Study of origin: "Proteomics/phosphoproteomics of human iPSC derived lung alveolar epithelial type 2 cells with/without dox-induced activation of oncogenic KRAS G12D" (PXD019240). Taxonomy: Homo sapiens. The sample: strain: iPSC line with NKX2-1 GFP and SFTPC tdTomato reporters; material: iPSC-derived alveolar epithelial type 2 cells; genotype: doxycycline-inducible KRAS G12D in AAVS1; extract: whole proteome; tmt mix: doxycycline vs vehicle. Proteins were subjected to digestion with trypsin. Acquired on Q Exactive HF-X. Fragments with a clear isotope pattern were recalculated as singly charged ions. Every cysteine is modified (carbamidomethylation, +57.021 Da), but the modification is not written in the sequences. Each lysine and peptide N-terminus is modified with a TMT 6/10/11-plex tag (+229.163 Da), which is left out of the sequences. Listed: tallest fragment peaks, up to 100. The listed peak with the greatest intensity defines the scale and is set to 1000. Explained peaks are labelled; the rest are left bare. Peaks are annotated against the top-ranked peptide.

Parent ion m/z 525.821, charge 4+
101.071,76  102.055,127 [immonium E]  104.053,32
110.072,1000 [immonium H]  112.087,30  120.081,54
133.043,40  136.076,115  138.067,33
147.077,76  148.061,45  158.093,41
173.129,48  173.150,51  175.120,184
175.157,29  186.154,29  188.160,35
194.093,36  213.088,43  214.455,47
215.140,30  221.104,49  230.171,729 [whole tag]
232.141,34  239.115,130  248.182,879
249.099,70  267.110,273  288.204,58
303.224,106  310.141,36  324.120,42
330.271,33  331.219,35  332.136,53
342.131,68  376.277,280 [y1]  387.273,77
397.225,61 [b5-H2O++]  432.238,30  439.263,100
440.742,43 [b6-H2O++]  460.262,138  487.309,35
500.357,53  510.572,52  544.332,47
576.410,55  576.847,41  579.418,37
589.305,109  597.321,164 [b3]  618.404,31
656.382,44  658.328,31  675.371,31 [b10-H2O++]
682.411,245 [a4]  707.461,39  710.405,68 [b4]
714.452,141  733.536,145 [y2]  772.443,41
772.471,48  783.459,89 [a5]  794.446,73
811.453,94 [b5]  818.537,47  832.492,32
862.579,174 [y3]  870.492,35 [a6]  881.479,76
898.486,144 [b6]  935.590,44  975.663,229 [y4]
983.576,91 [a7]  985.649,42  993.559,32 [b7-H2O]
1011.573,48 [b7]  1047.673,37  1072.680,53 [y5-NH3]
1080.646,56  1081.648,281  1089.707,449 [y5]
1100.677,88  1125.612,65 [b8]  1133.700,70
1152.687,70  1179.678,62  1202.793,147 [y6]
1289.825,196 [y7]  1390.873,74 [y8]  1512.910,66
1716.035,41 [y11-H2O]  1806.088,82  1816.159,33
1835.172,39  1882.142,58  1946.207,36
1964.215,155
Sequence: HETLTSLNLEKK [0.99]
PTMs: only the fixed ones
Formula: C85[13C]12H165N20[15N]3O27
Monoisotopic mass: 2099.2559 Da
Backbone bonds with an ion: 9 of 11
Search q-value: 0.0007